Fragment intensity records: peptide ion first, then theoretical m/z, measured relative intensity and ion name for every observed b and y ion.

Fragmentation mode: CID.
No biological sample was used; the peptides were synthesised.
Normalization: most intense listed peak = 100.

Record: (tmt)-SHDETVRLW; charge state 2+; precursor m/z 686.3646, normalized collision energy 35
569.288 = 100 [b3]
527.778 = 87 [b7++]
803.441 = 72 [y6]
584.320 = 50 [b8++]
674.398 = 26 [y5]
474.282 = 17 [y3]
400.193 = 14 [b5++]
918.468 = 13 [y7]
1055.527 = 13 [y8]
698.331 = 12 [b4]
317.202 = 8 [b1]
454.261 = 8 [b2]
573.351 = 8 [y4]
898.447 = 8 [b6]
349.669 = 7 [b4++]
799.378 = 7 [b5]
459.738 = 4 [y7++]
402.224 = 3 [y6++]
449.727 = 2 [b6++]
205.097 = 1 [y1]
287.179 = 1 [y4++]
318.181 = 1 [y2]
1054.548 = 1 [b7]
1167.632 = 1 [b8]

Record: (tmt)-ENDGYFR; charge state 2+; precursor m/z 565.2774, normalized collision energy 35
588.283 = 100 [b3]
542.272 = 99 [y4]
808.367 = 28 [b5]
955.436 = 14 [b6]
645.304 = 10 [b4]
771.342 = 7 [y6]
359.213 = 6 [b1]
175.119 = 5 [y1]
473.256 = 5 [b2]
322.187 = 2 [y2]
657.299 = 2 [y5]

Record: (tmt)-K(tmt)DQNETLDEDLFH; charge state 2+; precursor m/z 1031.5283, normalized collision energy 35
823.917 = 100 [b10++]
953.994 = 96 [b12++]
880.459 = 85 [b11++]
702.455 = 45 [b2]
1402.758 = 21 [b8]
701.883 = 17 [b8++]
944.557 = 8 [b4]
1646.827 = 8 [b10]
660.299 = 7 [y5]
1906.980 = 7 [b12]
587.428 = 6 [b1]
1073.599 = 6 [b5]
775.326 = 5 [y6]
644.369 = 4 [b7++]
989.457 = 4 [y8]
1287.731 = 4 [b7]
1531.800 = 4 [b9]
1759.911 = 4 [b11]
416.229 = 3 [y3]
766.404 = 3 [b9++]
1174.647 = 3 [b6]
1360.602 = 3 [y11]
303.145 = 2 [y2]
531.256 = 2 [y4]
830.514 = 2 [b3]
888.410 = 2 [y7]
1475.629 = 2 [y12]
1232.543 = 1 [y10]

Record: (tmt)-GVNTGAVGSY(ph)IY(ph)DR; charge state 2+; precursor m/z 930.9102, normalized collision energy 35
828.478 = 100 [b7]
1033.343 = 91 [y7]
729.409 = 65 [b6]
1132.411 = 31 [y8]
500.303 = 28 [b3]
1686.702 = 27 [b13]
1260.470 = 23 [y10]
885.499 = 22 [b8]
601.351 = 21 [b4]
658.372 = 20 [b5]
1361.517 = 17 [y11]
386.260 = 16 [b2]
533.176 = 16 [y3]
1475.560 = 16 [y12]
889.289 = 15 [y5]
976.321 = 15 [y6]
1203.448 = 15 [y9]
1328.645 = 15 [b11]
646.260 = 14 [y4]
972.531 = 13 [b9]
1215.561 = 7 [b10]
287.192 = 6 [b1]
602.228 = 5 [y9++]
1571.675 = 5 [b12]
1574.629 = 4 [y13]
290.146 = 3 [y2]
630.739 = 3 [y10++]
681.262 = 3 [y11++]
738.284 = 2 [y12++]
787.818 = 2 [y13++]
517.175 = 1 [y7++]
566.709 = 1 [y8++]

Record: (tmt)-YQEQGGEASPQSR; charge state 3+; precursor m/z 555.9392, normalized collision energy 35
574.294 = 100 [y5]
487.262 = 96 [y4]
645.331 = 72 [y6]
390.210 = 49 [y3]
521.292 = 35 [b2]
888.417 = 35 [y9]
508.741 = 29 [y10++]
573.263 = 21 [y11++]
831.396 = 19 [y8]
650.335 = 18 [b3]
774.374 = 15 [y7]
444.712 = 13 [y9++]
244.135 = 9 [y4++]
778.393 = 9 [b4]
262.151 = 7 [y2]
195.608 = 6 [y3++]
387.691 = 4 [y7++]
416.201 = 4 [y8++]
175.119 = 3 [y1]
835.415 = 3 [b5]
892.436 = 1 [b6]
1016.476 = 1 [y10]

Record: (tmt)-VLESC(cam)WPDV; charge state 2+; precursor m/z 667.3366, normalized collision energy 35
1004.507 = 100 [b6]
330.166 = 49 [y3]
1005.435 = 38 [y8]
818.428 = 11 [b5]
516.245 = 10 [y4]
571.365 = 5 [b3]
763.308 = 3 [y6]
676.276 = 2 [y5]
329.239 = 1 [b1]
442.323 = 1 [b2]
1216.587 = 1 [b8]

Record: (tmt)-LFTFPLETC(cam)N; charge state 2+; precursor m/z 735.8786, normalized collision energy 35
1077.618 = 100 [b7]
591.370 = 56 [b3]
948.576 = 48 [b6]
394.139 = 42 [y3]
1178.666 = 38 [b8]
880.387 = 22 [y7]
738.439 = 19 [b4]
490.323 = 18 [b2]
293.091 = 16 [y2]
523.182 = 16 [y4]
981.435 = 11 [y8]
343.254 = 8 [b1]
1128.503 = 8 [y9]
1338.697 = 4 [b9]
636.266 = 2 [y5]
835.492 = 2 [b5]